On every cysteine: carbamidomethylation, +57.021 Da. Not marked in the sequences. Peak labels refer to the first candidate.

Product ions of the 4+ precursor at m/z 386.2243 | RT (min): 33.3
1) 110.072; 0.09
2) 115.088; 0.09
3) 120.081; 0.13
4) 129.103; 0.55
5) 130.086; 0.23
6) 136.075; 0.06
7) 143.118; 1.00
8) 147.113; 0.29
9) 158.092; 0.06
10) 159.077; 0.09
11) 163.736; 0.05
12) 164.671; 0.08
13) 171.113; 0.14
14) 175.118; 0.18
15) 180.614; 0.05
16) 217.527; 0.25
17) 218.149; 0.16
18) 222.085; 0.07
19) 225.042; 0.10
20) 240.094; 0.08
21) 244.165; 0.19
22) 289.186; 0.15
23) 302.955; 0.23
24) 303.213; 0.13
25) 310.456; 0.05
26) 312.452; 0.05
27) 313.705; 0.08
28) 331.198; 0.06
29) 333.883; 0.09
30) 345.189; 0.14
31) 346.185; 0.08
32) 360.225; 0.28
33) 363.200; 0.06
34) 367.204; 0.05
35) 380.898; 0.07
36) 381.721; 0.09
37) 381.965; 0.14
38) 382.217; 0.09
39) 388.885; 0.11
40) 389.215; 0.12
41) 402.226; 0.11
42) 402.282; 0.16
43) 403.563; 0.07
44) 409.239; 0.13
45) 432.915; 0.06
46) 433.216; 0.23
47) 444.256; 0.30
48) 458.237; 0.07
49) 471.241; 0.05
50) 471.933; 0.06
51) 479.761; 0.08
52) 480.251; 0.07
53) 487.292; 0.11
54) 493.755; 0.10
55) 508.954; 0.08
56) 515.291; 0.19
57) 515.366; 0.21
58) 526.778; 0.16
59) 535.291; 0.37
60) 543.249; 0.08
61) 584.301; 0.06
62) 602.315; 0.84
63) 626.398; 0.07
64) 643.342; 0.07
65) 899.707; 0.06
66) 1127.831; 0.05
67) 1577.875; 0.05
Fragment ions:
- y1 +K, 147.113
- y2 +A, 218.149
- y3 +A, 289.186
- y4 +A, 360.225
- y4++, 180.614
- y9+++, 333.883
- b4, 543.249
- b7++ +LRE, 471.241
- b8++ +K, 535.291
- y1-H2O, 129.103
- y1-NH3, 130.086
- b8-NH3++, 526.778
- precursor-H2O++++, 381.721
- precursor-NH3++++, 381.965
- precursor-NH3++++ isotope, 382.217
Top candidate: QREELREKLAAAK 99%
Error: -0.3 ppm
Share of listed intensity explained: 28%
Backbone bonds with an ion: 7 of 12
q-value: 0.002
Source protein: U4/U6.U5 tri-snRNP-associated protein 1 (SART1, O43290)
Taxon: Homo sapiens
Order not shown by the fragments: Q1-E4, L5-E7

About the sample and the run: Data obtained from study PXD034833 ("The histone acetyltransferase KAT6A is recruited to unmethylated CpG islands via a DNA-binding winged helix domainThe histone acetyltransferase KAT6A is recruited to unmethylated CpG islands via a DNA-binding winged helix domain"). This sample is of Homo sapiens origin. Recorded for this sample: strain: HEK293; material: cells; extract: FLAG immunoprecipitation. Digestion was done with trypsin. Instrument: Q Exactive HF; fragmentation: HCD.